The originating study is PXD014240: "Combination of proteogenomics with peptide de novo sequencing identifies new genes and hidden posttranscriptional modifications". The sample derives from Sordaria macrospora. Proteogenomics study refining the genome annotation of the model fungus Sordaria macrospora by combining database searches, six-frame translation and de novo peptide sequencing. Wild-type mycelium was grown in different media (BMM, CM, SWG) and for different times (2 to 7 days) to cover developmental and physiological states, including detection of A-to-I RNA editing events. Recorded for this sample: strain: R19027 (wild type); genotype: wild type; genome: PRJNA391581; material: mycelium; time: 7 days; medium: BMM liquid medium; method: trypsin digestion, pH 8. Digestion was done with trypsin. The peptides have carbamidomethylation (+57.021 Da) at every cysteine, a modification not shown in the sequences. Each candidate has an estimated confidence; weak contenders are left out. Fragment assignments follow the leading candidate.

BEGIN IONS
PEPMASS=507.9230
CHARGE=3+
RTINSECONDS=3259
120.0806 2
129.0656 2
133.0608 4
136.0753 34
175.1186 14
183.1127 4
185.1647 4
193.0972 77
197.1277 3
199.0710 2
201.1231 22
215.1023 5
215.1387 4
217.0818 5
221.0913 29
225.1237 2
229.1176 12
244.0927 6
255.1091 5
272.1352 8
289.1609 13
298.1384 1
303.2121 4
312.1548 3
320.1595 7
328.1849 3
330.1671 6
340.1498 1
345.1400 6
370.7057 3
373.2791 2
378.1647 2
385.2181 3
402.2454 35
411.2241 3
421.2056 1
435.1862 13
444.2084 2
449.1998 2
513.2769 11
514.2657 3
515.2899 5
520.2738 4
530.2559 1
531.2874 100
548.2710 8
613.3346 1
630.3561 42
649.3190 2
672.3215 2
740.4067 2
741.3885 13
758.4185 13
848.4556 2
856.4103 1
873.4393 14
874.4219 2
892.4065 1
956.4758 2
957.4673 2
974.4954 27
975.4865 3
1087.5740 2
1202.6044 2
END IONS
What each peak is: immonium Y at 136.0753; y1+ at 175.1186; a2+ at 193.0972; internal IT-H2O at 197.1277; internal TD-H2O at 199.0710; internal DI-CO at 201.1231; internal VD at 215.1023; internal IT at 215.1387; internal TD at 217.0818; b2+ at 221.0913; internal DI at 229.1176; internal DQ at 244.0927; y2-NH3+ at 272.1352; y2+ at 289.1609; internal DIT-H2O at 312.1548; b3+ at 320.1595; internal VDI at 328.1849; internal DIT at 330.1671; internal TDQ at 345.1400; y6-H2O++ at 370.7057; internal YVD at 378.1647; y3-NH3+ at 385.2181; y3+ at 402.2454; b4+ at 435.1862; internal TDQV at 444.2084; y4-H2O+ at 513.2769; y4-NH3+ at 514.2657; a5+ at 520.2738; b5-H2O+ at 530.2559; y4+ at 531.2874; b5+ at 548.2710; y5-NH3+ at 613.3346; y5+ at 630.3561; b6+ at 649.3190; y6-H2O+ at 740.4067; y6-NH3+ at 741.3885; y6+ at 758.4185; y7-NH3+ at 856.4103; y7+ at 873.4393; b8+ at 892.4065; y8-H2O+ at 956.4758; y8-NH3+ at 957.4673; y8+ at 974.4954; y9+ at 1087.5740; y10+ at 1202.6044
Peptide: GYVDITDQVELNR
Probability correct: 0.99
Elemental formula: C65H104N18O24
Backbone bonds with an ion: 11 of 12
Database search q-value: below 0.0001
From protein: PITH domain-containing protein (SMACR_05952, A0A8S8ZSY9)
Neutral mass: 1520.747 Da
Order not shown by the fragments: G1-Y2